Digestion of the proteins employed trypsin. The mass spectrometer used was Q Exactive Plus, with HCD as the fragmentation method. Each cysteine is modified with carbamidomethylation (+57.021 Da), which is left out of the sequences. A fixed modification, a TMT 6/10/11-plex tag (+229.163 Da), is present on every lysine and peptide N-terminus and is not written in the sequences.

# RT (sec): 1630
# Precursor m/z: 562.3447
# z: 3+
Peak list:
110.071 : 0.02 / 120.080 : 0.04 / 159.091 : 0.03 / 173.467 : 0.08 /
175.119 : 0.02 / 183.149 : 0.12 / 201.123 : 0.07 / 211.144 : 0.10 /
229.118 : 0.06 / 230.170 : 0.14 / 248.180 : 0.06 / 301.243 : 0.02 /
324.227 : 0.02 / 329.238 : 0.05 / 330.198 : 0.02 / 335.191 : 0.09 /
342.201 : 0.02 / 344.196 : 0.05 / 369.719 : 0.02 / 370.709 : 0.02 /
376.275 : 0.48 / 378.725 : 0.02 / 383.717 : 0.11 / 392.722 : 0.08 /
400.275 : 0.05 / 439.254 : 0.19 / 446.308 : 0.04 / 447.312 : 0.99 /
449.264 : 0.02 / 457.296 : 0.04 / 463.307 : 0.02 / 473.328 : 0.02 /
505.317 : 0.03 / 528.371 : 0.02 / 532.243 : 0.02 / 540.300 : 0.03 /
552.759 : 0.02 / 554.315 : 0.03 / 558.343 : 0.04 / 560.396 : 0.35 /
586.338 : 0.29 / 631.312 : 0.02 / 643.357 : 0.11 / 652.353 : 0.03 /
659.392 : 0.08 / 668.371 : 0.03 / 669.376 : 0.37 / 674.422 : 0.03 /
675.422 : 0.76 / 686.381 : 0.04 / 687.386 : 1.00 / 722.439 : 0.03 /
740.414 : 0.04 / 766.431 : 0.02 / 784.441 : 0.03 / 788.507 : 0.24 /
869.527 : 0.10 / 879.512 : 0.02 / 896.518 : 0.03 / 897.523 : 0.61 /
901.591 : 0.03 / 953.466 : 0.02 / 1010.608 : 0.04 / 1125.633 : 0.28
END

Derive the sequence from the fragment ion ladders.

The precursor at m/z 562.3447, charge 3+, has a neutral mass of 1684.012 Da.

y series from the C-terminal end, starting value H2O + H+ (19.018):
y1 376.275: +357.257 = K(+229.16)
y2 447.312: +71.037 = A
y3 560.396: +113.084 = L/I
y4 675.422: +115.026 = D
y5 788.507: +113.085 = L/I
y6 901.591: +113.084 = L/I
Last y ion to MH+: 783.43 = an unresolved gap

Beginning at a proton (1.007), read the b ions from the N-terminus:
b1 329.238: +328.231 = V with the terminal +229.16
b2 400.275: +71.037 = A
b3 457.296: +57.021 = G
b4 586.338: +129.042 = E
b5 687.386: +101.048 = T
b6 784.441: +97.055 = P
b7 897.523: +113.082 = L/I
b8 1010.608: +113.085 = L/I
b9 1125.633: +115.025 = D
Interval from the last b ion to the full peptide (MH+ less H2O): 541.38 = an unresolved gap

VAGETPLIDIAK is the matched peptide, and its calculated mass is 1684.018 Da. The steps do not tell L from I, so the letters chosen there are not shown by the ladders.

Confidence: almost certain
Fragment matches: 183.149: internal PL-CO | 201.123: internal ID-CO | 211.144: internal PL | 229.118: internal ID | 230.170: intact tag | 301.243: a1 | 324.227: internal PLI | 329.238: b1 | 342.201: internal LID | 376.275: y1 | 400.275: b2 | 439.254: internal PLID | 447.312: y2 | 457.296: b3 | 558.343: a4 | 560.396: y3 | 586.338: b4 | 659.392: a5 | 669.376: b5-H2O | 675.422: y4 | 687.386: b5 | 766.431: b6-H2O | 784.441: b6 | 788.507: y5 | 869.527: a7 | 879.512: b7-H2O | 897.523: b7 | 901.591: y6 | 1010.608: b8 | 1125.633: b9